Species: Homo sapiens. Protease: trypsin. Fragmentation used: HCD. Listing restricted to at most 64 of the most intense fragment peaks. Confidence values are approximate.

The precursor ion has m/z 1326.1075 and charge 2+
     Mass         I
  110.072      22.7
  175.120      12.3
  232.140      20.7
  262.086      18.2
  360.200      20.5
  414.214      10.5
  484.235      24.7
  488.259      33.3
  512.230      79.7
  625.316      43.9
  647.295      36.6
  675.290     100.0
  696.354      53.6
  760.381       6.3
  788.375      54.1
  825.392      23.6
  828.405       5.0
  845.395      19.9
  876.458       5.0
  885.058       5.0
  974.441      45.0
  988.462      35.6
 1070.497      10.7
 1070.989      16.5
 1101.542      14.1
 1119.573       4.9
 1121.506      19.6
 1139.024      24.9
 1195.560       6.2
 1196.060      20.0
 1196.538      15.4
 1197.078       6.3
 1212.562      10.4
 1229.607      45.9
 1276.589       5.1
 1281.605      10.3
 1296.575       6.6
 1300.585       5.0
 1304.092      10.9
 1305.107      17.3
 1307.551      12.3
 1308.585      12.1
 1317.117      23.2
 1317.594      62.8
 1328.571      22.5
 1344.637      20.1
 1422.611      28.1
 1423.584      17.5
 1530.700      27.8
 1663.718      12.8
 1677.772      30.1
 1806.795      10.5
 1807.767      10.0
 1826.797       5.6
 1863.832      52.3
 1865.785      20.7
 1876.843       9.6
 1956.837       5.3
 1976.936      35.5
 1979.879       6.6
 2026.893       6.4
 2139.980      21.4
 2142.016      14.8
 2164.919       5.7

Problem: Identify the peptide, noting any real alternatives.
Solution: TC(+57.02)LHYLGEFGEDQIYEAHQQGR - confident, 99%

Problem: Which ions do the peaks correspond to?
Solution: 675.29 is b5, 512.23 is b4, 1317.59 is prec-NH3²⁺, 788.38 is b6, 696.35 is y6, 1863.83 is y16, 1229.61 is y10, 974.44 is b8, 625.32 is y5, 647.30 is a5, 988.46 is y8, 1976.94 is y17, 488.26 is y4, 1677.77 is y14, 1422.61 is b12, 1530.70 is y13, 1139.02 is y19²⁺, 484.24 is a4, 825.39 is y7, 1317.12 is prec-H2O²⁺, 110.07 is imm H, 2139.98 is y18, 232.14 is y2, 360.20 is y3, 1344.64 is y11, 845.40 is b7, 1121.51 is b9, 262.09 is b2, 1070.99 is y18²⁺ isotope, 1101.54 is y9, 1663.72 is b14, 175.12 is y1, 1070.50 is y18²⁺, 1806.80 is y15, 414.21 is int. LHY, 1212.56 is y10-NH3, 2026.89 is b17, 760.38 is a6, 1195.56 is y20²⁺, 1826.80 is b15

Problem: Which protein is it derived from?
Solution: Marginal zone B- and B1-cell-specific protein (MZB1, Q8WU39), residues 142 to 163.

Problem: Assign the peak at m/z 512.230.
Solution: That's b4 at m/z 512.230, in other words the first 4 residues (TCLH), charge 1+.

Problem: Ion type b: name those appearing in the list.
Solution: b2, b4, b5, b6, b7, b8, b9, b12, b14, b15 and b17.